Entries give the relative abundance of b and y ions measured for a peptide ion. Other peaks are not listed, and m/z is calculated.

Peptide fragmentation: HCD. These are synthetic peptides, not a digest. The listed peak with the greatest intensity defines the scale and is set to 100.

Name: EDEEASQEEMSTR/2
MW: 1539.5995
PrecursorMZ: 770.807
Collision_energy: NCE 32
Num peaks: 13
175.119 34 y1
245.077 22 b2
276.167 11 y2
363.199 38 y3
374.119 27 b3
494.239 25 y4
623.282 26 y5
752.324 73 y6
880.383 33 y7
967.415 100 y8
1038.452 71 y9
1167.495 24 y10
1296.537 12 y11

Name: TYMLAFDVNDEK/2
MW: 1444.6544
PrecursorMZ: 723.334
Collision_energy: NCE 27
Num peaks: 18
147.113 3 y1
265.118 92 b2
276.155 5 y2
391.182 4 y3
396.159 47 b3
505.225 13 y4
509.243 8 b4
525.759 2 y9^2
580.280 5 b5
591.279 2 y10^2
604.294 16 y5
719.321 25 y6
727.348 2 b6
866.389 71 y7
937.426 100 y8
1050.510 56 y9
1181.551 56 y10
1344.614 1 y11

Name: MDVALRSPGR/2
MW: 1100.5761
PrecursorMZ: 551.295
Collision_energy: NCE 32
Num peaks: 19
175.119 9 y1
232.140 1 y2
247.075 13 b2
286.667 1 y5^2
329.193 4 y3
343.209 1 y6^2
346.143 6 b3
378.727 2 y7^2
416.225 8 y4
417.180 3 b4
428.262 100 y8^2
485.775 2 y9^2
572.326 1 y5
685.410 1 y6
686.365 3 b6
756.448 1 y7
773.397 2 b7
855.516 1 y8
927.472 4 b9

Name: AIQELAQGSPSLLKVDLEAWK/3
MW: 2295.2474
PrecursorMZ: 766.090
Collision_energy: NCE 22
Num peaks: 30
147.113 1 y1
185.128 16 b2
313.187 25 b3
333.192 1 y2
404.229 1 y3
442.230 36 b4
494.777 2 y8^2
533.272 1 y4
551.319 2 y9^2
555.314 31 b5
607.861 1 y10^2
626.351 21 b6
646.356 1 y5
651.377 1 y11^2
699.903 16 y12^2
743.419 13 y13^2
754.409 11 b7
761.383 2 y6
768.443 1 b15^2
771.930 70 y14^2
811.431 4 b8
835.959 49 y15^2
860.451 2 y7
871.478 100 y16^2
898.463 2 b9
928.020 31 y17^2
988.546 1 y8
992.541 35 y18^2
1056.570 21 y19^2
1398.799 1 y12

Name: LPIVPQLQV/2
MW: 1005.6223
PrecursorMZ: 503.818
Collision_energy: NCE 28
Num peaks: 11
118.086 17 y1
211.144 9 b2
246.145 15 y2
324.228 13 b3
359.229 4 y3
423.297 42 b4
520.349 4 b5
584.340 15 y5
648.408 100 b6
761.492 37 b7
889.551 14 b8

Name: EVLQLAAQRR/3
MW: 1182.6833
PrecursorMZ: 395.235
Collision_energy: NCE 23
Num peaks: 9
175.119 1 y1
229.118 4 b2
230.143 1 y3^2
265.662 4 y4^2
301.180 22 y5^2
357.722 64 y6^2
421.751 90 y7^2
478.293 100 y8^2
527.828 5 y9^2

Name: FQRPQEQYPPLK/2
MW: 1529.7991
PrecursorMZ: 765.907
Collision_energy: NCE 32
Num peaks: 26
147.113 15 y1
260.197 3 y2
276.134 5 b2
357.250 22 y3
393.698 3 b6^2
432.235 16 b3
454.302 100 y4
457.728 18 b7^2
529.288 1 b4
539.259 24 b8^2
550.293 1 y9^2
587.786 16 b9^2
617.366 5 y5
636.312 7 b10^2
657.347 3 b5
692.373 1 y11^2
692.854 4 b11^2
745.424 2 y6
786.389 11 b6
874.467 1 y7
914.448 25 b7
1077.511 80 b8
1099.578 9 y9
1174.564 4 b9
1255.679 1 y10
1384.701 8 b11

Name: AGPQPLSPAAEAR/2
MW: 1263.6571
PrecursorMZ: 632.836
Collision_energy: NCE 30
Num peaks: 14
129.066 2 b2
175.119 4 y1
226.119 44 b3
246.156 3 y2
354.177 15 b4
451.230 2 b5
456.251 5 y9^2
564.314 4 b6
568.807 14 y11^2
597.317 4 y12^2
614.326 18 y6
701.358 12 y7
814.442 5 y8
911.495 100 y9

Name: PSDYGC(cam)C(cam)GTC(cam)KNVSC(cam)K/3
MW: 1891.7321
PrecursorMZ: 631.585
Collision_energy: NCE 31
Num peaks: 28
147.113 11 y1
185.092 25 b2
300.119 27 b3
307.143 16 y2
394.175 25 y3
448.210 3 y7^2
463.182 4 b4
493.244 6 y4
498.734 3 y8^2
520.204 3 b5
527.244 5 y9^2
607.287 18 y5
680.234 3 b6
687.275 9 y11^2
700.755 4 b12^2
715.786 40 y12^2
735.382 5 y6
750.289 3 b13^2
793.805 3 b14^2
797.317 43 y13^2
840.265 2 b7
854.831 49 y14^2
895.412 9 y7
898.347 100 y15^2
996.460 5 y8
1053.482 7 y9
1213.512 6 y10
1430.564 2 y12